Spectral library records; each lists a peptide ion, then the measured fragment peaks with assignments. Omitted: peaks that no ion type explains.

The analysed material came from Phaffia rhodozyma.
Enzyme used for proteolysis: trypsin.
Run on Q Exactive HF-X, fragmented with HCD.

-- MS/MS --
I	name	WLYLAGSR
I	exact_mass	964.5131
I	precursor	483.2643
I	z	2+
mass	rel_int	ion
136.076	1162	immonium Y
158.092	468	y_1-NH3
159.092	3569	immonium W
175.119	2203	y_1
216.098	408	int AGS
272.175	6616	a_2
300.170	2223	b_2
319.172	870	y_3
373.183	482	y_4-NH3
390.209	2467	y_4
503.293	3760	y_5
666.357	10000	y_6
779.440	3140	y_7
Probability: 99%